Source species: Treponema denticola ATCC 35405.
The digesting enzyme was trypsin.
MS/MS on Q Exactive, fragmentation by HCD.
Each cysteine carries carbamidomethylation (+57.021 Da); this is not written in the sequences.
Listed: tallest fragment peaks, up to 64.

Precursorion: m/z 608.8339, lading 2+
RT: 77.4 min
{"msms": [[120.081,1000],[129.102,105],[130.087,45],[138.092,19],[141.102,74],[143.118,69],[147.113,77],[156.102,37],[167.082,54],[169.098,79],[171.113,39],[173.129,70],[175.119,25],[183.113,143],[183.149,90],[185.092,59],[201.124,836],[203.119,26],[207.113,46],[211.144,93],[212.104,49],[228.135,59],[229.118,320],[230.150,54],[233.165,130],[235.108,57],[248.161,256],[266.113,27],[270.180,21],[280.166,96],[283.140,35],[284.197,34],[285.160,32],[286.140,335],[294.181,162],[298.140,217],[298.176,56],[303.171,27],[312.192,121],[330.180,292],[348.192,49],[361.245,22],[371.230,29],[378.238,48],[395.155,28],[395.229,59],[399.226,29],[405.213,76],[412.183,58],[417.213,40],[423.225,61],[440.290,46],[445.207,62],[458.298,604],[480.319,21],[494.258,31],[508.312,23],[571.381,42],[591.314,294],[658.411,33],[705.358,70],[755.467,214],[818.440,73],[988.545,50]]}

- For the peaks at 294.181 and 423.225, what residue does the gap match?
  For a gap of 129.044, the match is glutamate (E), with residue mass 129.043.

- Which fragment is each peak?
  immonium F at 120.08, y1-18 at 129.10, y1-17 at 130.09, internal-PA-28 at 141.10, internal-LG-28 at 143.12, y1 at 147.11, internal-PA at 169.10, internal-LG at 171.11, a2 at 201.12, internal-NP at 212.10, internal-LN at 228.14, b2 at 229.12, internal-NPA at 283.14, internal-LGL at 284.20, b3 at 286.14, y2 at 294.18, internal-PAE at 298.14, a4 at 371.23, b4 at 399.23, y3-18 at 405.21, internal-NPAE at 412.18, y3 at 423.23, internal-PAEF at 445.21, y4 at 494.26, y5 at 591.31, y6 at 705.36, y7 at 818.44, y9 at 988.55

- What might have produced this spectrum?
  DLGLLNPAEFK
Probability correct: 0.99
Probable second peptide in the scan: ISFIPSIPITK/2 at m/z 608.37, with y2 at 248.16, b3 at 348.19, y3 at 361.25, y4 at 458.30, y5 at 571.38, y6 at 658.41, y7 at 755.47